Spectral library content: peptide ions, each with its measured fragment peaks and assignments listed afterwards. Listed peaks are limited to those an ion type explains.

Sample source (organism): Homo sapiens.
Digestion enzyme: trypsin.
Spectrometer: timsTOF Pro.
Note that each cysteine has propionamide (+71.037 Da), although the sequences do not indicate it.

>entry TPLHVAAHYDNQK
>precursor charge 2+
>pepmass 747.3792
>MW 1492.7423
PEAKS
946.439/100 (y8),
591.787/95 (y10^2),
449.250/78 (b4),
548.322/67 (b5),
804.363/65 (y6),
738.868/63 (prec-17^2),
1046.503/59 (y9 isotope),
667.307/59 (y5),
1045.508/55 (y9),
421.255/51 (a4),
1182.555/50 (y10),
389.215/43 (y3),
696.855/38 (y12^2),
504.243/36 (y4),
738.370/32 (prec-18^2),
690.393/31 (b7),
648.329/31 (y11^2),
520.328/26 (a5),
1105.539/24 (b10),
619.358/19 (b6),
553.278/19 (b10^2),
929.412/19 (y8-17),
876.402/18 (y7 isotope),
875.396/17 (y7)
$$$$
Posterior probability: 0.99

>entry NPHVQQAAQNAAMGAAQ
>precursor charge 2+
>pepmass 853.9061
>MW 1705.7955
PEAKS
846.417/100 (b8),
615.803/63 (b12^2),
709.833/60 (b14^2),
745.351/60 (b15^2),
346.172/49 (y4),
477.210/43 (y5),
681.323/41 (b13^2),
1230.588/40 (b12),
580.291/35 (b11^2),
548.253/33 (y6),
781.372/32 (b16^2 isotope),
1159.555/31 (b11),
775.384/30 (b7),
845.392/23 (prec-17^2),
780.872/22 (b16^2),
736.354/21 (b15-18^2),
701.326/21 (b14-17^2)
$$$$
Posterior probability: 0.99

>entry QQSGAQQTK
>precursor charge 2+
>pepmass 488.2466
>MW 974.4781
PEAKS
719.369/100 (y7),
479.243/54 (prec-18^2),
632.339/46 (y6),
582.262/34 (b6-18),
504.283/24 (y4),
486.268/22 (y4-18),
472.219/20 (b5),
455.191/17 (b5-17),
575.317/16 (y5),
344.158/15 (b3),
415.216/14 (y8-18^2),
847.431/13 (y8),
358.208/11 (y3-18),
710.320/10 (b7-18),
376.220/10 (y3),
454.202/9 (b5-18)
$$$$
Posterior probability: 0.99